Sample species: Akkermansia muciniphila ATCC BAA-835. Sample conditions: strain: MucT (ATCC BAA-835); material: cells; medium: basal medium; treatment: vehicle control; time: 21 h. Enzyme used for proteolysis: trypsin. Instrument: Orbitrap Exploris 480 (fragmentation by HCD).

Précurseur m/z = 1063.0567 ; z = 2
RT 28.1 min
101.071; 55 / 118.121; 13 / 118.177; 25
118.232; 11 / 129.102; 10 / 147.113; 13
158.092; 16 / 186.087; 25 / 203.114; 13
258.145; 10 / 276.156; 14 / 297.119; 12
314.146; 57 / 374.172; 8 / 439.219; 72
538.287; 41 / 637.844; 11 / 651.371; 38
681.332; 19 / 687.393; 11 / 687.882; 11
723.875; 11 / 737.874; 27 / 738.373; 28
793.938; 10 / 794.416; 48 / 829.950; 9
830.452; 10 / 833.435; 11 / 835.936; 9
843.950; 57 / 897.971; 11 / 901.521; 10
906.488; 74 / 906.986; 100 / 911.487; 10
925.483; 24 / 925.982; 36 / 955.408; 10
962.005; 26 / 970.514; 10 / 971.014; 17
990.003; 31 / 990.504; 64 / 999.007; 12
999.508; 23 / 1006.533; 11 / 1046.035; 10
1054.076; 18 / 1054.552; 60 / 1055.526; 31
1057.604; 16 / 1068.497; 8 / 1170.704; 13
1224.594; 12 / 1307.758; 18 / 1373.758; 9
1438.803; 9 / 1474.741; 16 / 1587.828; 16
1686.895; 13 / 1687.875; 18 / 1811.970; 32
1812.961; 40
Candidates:
1. NAQPEFMHLRHILVYEK, 99%
Modifications: none; Bond coverage: 13 of 16; Protein's organism: Akkermansia muciniphila; Stretches of unproven order: N1-A2, P4-F6
Annotation:
- immonium Q, 101.07
- y1-H2O, 129.10
- y1, 147.11
- a2, 158.09
- b2, 186.09
- y2-H2O, 258.15
- y2, 276.16
- b3-NH3, 297.12
- b3, 314.15
- int. PEF, 374.17
- y3, 439.22
- y4, 538.29
- y5, 651.37
- b11++, 681.33
- b12++, 737.87
- b12++ M+1, 738.37
- b13++, 794.42
- b14++, 843.95
- y14-NH3++, 897.97
- y7, 901.52
- y14++, 906.49
- y14++ M+1, 906.99
- b15++, 925.48
- b15++ M+1, 925.98
- b8, 955.41
- y15-NH3++, 962.01
- y15++, 970.51
- y15++ M+1, 971.01
- b16++, 990.00
- b16++ M+1, 990.50
- prec-NH3++, 1054.55
- y8, 1057.60
- b9, 1068.50
- y9, 1170.70
- b10, 1224.59
- y10, 1307.76
- y11, 1438.80
- b12, 1474.74
- b13, 1587.83
- b14, 1686.90
- y14, 1811.97
- y14 M+1, 1812.96